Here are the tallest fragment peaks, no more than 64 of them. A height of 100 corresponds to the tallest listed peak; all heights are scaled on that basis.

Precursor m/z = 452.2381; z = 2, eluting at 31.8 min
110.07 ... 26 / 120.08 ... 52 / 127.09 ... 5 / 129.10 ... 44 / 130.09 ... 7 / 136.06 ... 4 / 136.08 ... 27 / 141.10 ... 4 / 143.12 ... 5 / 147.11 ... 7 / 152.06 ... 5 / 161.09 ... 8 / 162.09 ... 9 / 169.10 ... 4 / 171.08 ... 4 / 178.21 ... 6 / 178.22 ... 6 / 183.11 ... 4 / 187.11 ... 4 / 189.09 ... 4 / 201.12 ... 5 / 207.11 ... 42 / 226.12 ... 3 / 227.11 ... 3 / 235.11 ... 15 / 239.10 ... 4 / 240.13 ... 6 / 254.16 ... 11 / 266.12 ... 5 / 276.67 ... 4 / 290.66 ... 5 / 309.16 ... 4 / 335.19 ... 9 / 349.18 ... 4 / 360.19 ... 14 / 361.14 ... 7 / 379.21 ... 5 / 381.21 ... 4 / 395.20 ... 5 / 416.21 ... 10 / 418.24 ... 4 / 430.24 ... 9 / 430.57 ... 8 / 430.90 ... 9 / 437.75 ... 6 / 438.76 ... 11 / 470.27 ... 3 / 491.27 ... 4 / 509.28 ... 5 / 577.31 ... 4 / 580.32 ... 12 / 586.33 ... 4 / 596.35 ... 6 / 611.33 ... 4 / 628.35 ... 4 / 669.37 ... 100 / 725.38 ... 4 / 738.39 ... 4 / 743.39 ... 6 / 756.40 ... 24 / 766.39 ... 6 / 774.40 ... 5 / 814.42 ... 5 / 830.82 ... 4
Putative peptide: FSPRPGTAA, confident
Monoisotopic mass: 902.4610 Da
Matched intensity: 47%
Source protein: ADP-ribosylation factor-binding protein GGA3 (GGA3, Q9NZ52)
Precursor neutral mass: 902.462 Da
Order not fixed by the main ion series: P3-R4, P5-T7
Matched peaks:
161.09,y2
416.21,y5
669.37,y7
335.19,y7++
756.40,y8
235.11,b2
743.39,b7
814.42,b8
738.39,y8-H2O
725.38,b7-H2O
207.11,a2
254.16,PR internal
509.28,PRPGT internal
580.32,PRPGTA internal
120.08,immonium F

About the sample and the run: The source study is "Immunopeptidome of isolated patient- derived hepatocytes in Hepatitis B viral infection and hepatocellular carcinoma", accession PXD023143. The sample material stems from Homo sapiens. Sample details: extract: HLA-I bound peptides (immunoprecipitation). Proteolytic digestion was not part of the sample preparation. Fragmentation was carried out by HCD, with Orbitrap Fusion Lumos as the instrument.